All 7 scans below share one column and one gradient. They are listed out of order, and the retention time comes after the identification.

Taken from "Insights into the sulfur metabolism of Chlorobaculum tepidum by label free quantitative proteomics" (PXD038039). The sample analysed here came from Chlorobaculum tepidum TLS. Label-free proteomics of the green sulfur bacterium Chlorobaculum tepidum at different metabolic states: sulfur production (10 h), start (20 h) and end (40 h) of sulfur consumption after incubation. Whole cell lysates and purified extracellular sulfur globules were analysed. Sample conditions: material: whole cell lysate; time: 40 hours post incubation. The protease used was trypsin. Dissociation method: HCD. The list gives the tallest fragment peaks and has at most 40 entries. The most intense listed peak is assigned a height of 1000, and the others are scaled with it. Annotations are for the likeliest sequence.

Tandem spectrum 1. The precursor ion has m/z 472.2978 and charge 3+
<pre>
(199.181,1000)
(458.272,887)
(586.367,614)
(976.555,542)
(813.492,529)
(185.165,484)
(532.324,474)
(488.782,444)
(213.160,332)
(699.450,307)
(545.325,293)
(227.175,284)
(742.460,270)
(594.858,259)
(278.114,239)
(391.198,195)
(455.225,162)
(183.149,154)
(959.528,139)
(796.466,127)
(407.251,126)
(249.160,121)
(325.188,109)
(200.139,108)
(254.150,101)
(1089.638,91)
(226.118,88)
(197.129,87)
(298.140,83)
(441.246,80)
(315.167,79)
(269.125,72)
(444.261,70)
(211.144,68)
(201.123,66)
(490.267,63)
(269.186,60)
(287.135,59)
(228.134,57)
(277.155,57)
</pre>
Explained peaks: 185.165 -> int. IV-CO, 199.181 -> a2, 200.139 -> int. NI-CO, 213.160 -> int. IV, 227.175 -> b2, 228.134 -> int. NI, 249.160 -> int. LY-CO, 277.155 -> int. LY, 278.114 -> int. YN, 391.198 -> int. LYN, 407.251 -> y7(2+), 441.246 -> y4-NH3, 458.272 -> y4, 488.782 -> y8(2+), 490.267 -> int. VLYN, 545.325 -> y9(2+), 586.367 -> y5, 594.858 -> y10(2+), 699.450 -> y6, 796.466 -> y7-NH3, 813.492 -> y7, 959.528 -> y8-NH3, 976.555 -> y8, 1089.638 -> y9
Candidate: LIVLYNIKPSVR
Est. probability: 0.99
Alternative assignments: -
tR = 124.3 min

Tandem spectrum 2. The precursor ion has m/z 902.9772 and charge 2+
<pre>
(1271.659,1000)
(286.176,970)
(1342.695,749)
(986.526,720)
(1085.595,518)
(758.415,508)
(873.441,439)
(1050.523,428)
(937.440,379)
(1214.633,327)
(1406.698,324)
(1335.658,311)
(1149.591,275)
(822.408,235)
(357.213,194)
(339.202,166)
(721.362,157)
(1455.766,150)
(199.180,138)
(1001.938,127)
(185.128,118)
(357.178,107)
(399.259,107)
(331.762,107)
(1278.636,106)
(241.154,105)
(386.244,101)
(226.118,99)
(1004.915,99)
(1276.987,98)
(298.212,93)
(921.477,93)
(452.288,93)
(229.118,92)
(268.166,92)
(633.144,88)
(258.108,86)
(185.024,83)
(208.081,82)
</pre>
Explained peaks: 258.108 -> int. AGE, 268.166 -> b3-H2O, 286.176 -> b3, 298.212 -> int. ALL, 357.178 -> int. AGEV, 399.259 -> b4, 452.288 -> b5-H2O, 721.362 -> y6, 758.415 -> y7-CH4SO, 822.408 -> y7, 873.441 -> y8-CH4SO, 937.440 -> y8, 986.526 -> y9-CH4SO, 1050.523 -> y9, 1085.595 -> y10-CH4SO, 1149.591 -> y10, 1214.633 -> y11-CH4SO, 1271.659 -> y12-CH4SO, 1278.636 -> y11, 1335.658 -> y12, 1342.695 -> y13-CH4SO, 1406.698 -> y13
Candidate: TALLAGEVIDTSVM[+15.9949]NVR
Est. probability: 0.99
Alternative assignments: -
tR = 133.3 min

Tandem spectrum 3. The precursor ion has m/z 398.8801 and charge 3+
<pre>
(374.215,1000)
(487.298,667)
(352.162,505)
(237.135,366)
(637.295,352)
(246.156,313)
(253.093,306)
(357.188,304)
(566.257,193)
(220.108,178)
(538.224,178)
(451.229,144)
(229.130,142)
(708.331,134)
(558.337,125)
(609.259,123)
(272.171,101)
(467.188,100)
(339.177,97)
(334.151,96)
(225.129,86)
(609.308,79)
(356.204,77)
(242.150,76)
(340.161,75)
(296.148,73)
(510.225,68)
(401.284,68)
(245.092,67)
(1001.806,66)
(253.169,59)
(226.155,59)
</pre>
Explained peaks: 229.130 -> y2-NH3, 237.135 -> b2, 242.150 -> int. IQ, 246.156 -> y2, 253.093 -> int. HD, 334.151 -> b3-H2O, 352.162 -> b3, 356.204 -> y3-H2O, 357.188 -> y3-NH3, 374.215 -> y3, 451.229 -> b4, 467.188 -> int. HDVD, 487.298 -> y4, 558.337 -> y5, 566.257 -> b5, 637.295 -> b6, 708.331 -> b7
Candidate: VHDVDAAIQAR
Est. probability: 0.99
Alternative assignments: -
tR = 56.9 min

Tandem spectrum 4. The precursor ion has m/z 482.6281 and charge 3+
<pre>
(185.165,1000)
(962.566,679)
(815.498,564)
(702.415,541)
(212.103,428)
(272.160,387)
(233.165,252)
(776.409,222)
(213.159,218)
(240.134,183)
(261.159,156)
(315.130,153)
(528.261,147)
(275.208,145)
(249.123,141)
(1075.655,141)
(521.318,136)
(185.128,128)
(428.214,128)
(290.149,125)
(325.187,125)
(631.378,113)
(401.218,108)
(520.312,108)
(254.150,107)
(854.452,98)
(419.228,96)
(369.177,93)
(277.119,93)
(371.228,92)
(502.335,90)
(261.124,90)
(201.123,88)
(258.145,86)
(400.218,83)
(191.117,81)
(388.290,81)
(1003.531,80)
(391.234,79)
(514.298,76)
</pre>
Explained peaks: 185.128 -> int. AI, 185.165 -> a2, 213.159 -> b2, 233.165 -> int. IF-CO, 240.134 -> int. VSA-H2O, 254.150 -> int. SAI-H2O, 258.145 -> int. VSA, 261.159 -> int. IF, 272.160 -> int. SAI, 275.208 -> y2, 315.130 -> int. AEN, 371.228 -> b4, 388.290 -> y3, 419.228 -> int. SAIF, 428.214 -> int. LAEN, 502.335 -> y4, 631.378 -> b6, 702.415 -> y6, 815.498 -> b8, 962.566 -> y8, 1075.655 -> y9
Candidate: IVSAIFLAENIKK
Est. probability: 0.99
Alternative assignments: -
tR = 129.4 min

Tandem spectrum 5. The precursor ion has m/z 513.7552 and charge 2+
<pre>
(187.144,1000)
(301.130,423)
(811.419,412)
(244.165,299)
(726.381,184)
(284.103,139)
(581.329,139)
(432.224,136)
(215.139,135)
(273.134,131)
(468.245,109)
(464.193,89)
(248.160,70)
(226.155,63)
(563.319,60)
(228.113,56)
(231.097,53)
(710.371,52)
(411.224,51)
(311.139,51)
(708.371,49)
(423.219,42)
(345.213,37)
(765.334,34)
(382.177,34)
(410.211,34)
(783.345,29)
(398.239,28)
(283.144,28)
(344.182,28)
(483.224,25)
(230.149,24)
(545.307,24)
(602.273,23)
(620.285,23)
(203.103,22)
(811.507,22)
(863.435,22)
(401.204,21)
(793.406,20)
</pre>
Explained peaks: 226.155 -> y2-H2O, 244.165 -> y2, 273.134 -> a2, 301.130 -> b2, 345.213 -> y3, 382.177 -> int. YFA, 398.239 -> y4-H2O, 423.219 -> y7-H2O(2+), 432.224 -> y7(2+), 464.193 -> b3, 483.224 -> int. YFAT, 545.307 -> y5-H2O, 563.319 -> y5, 708.371 -> y6-H2O, 726.381 -> y6, 765.334 -> b6-H2O, 783.345 -> b6, 863.435 -> y7
Candidate: YHYFATPK
Est. probability: 0.99
Alternative assignments: -
Apparently also in the isolation window: TITEIGYTK [z=2] - 215.139 -> b2, 248.160 -> y2, 411.224 -> y3, 468.245 -> y4, 581.329 -> y5, 710.371 -> y6, 811.419 -> y7
tR = 68.9 min

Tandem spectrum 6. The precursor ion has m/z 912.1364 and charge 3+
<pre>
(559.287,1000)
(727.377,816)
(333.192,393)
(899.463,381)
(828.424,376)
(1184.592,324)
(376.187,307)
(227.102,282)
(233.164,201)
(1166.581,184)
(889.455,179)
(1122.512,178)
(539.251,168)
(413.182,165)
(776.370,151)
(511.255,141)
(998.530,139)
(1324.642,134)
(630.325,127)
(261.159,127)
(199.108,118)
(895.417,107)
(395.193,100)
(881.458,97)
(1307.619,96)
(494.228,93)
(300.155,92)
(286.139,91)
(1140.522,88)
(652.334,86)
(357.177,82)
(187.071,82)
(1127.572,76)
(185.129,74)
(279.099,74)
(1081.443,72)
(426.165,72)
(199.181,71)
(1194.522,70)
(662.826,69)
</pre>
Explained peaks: 185.129 -> int. LA, 187.071 -> int. GE, 199.108 -> int. TP, 227.102 -> int. PE, 233.164 -> a2, 261.159 -> b2, 279.099 -> int. DY, 286.139 -> int. GEV, 300.155 -> int. IGE, 333.192 -> y2, 357.177 -> int. INE, 376.187 -> b3, 395.193 -> int. PAPE, 413.182 -> int. PEW, 426.165 -> int. FDY, 511.255 -> a4, 539.251 -> b4, 559.287 -> y4, 630.325 -> y5, 652.334 -> b5, 727.377 -> y6, 828.424 -> y7, 881.458 -> y8-H2O, 895.417 -> b7, 899.463 -> y8, 998.530 -> y9, 1122.512 -> b10-H2O, 1127.572 -> y10, 1140.522 -> b10, 1166.581 -> y11-H2O, 1184.592 -> y11, 1307.619 -> b12-NH3, 1324.642 -> b12
Candidate: LFDYINETGSLALIGEVATPAPEWK
Est. probability: 0.99
Alternative assignments: -
tR = 180.6 min

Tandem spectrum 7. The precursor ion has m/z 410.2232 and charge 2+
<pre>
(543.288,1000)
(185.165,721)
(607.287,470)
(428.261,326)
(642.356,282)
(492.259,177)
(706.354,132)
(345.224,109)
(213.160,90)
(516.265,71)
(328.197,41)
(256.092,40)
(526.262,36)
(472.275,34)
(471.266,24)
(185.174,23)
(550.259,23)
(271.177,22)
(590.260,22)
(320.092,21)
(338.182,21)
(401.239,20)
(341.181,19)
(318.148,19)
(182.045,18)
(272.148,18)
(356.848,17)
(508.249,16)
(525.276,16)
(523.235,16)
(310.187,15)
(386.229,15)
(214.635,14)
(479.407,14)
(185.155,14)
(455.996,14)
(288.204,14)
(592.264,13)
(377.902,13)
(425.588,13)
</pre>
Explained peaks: 185.165 -> a2, 213.160 -> b2, 271.177 -> y2-NH3, 288.204 -> y2, 318.148 -> int. M[+15.9949]GL, 320.092 -> int. DM[+15.9949]G, 328.197 -> y3-NH3, 345.224 -> y3, 428.261 -> y4-CH4SO, 492.259 -> y4, 543.288 -> y5-CH4SO, 590.260 -> y5-NH3, 607.287 -> y5, 642.356 -> y6-CH4SO, 706.354 -> y6
Candidate: LVDM[+15.9949]GLR
Est. probability: 0.99
Alternative assignments: -
tR = 53.8 min